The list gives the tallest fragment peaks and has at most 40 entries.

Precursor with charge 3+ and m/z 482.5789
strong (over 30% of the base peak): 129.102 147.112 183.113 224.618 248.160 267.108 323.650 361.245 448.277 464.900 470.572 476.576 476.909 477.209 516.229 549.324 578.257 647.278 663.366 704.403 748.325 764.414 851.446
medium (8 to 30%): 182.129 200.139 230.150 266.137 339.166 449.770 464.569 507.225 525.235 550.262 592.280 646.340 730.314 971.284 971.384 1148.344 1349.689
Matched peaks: 248.160 -> y2 | 549.324 -> y5 | 578.257 -> b5-NH3 | 663.366 -> y6 | 448.277 -> y4 | 851.446 -> y8 | 147.112 -> y1 | 476.909 -> parent-H2O^3+ iso1 | 477.209 -> b4-NH3 | 476.576 -> parent-H2O^3+ | 764.414 -> y7 | 267.108 -> int. EH | 129.102 -> y1-H2O | 361.245 -> y3 | 230.150 -> y2-H2O | 339.166 -> b3-H2O | 646.340 -> y6-NH3 | 200.139 -> a2
Peptide: QVEHTSTNTSITK
Confidence in the match: 99%
PTMs: none; Monoisotopic mass: 1444.7158 Da; Explained intensity: 58%; Bonds covered: 8 of 12; Organism: Spironucleus salmonicida; Order taken from the database: Q1-T5

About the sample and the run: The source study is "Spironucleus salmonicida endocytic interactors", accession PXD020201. The biological material was derived from Spironucleus salmonicida. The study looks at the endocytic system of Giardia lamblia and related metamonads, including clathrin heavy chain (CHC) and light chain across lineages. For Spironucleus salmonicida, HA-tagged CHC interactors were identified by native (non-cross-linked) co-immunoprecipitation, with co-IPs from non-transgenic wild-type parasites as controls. Conditions of this sample: extract: native anti-HA co-immunoprecipitation eluate. Digestion: trypsin. The instrument used was Orbitrap Fusion Lumos.